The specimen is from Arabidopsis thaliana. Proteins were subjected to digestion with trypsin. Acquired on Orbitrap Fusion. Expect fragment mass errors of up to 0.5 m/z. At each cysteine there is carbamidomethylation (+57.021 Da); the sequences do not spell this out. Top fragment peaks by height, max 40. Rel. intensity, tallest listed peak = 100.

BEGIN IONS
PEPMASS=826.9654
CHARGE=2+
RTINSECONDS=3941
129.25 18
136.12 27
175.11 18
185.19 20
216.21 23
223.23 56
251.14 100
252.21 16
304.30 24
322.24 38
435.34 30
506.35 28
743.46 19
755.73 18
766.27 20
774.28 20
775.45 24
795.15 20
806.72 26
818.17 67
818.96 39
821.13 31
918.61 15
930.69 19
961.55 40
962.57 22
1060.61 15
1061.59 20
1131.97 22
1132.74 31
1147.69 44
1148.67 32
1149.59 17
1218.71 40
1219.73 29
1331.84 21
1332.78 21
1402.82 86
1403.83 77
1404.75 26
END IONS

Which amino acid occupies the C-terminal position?
R (arginine).

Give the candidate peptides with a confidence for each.
HLALASVQFNGLNLR
Probability correct: 99%

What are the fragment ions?
ion	m/z
b2	251.14
y13	1402.82
y13 13C	1403.83
p-H2O²⁺	818.17
a2	223.23
y10	1147.69
y11	1218.71
y8	961.55
b3	322.24
y10 13C	1148.67
b4	435.34
y11 13C	1219.73
b5	506.35
b3-H2O	304.30
y8 13C	962.57
y12	1331.84
y12 13C	1332.78
y1	175.11
y9	1060.61

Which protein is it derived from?
At1g49750 (At1g49750, Q9FXA1), residues 168 to 182 (not unique: other genes encoding it, 3).

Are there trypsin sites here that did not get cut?
There are none.

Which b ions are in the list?
b2, b3, b4 and b5.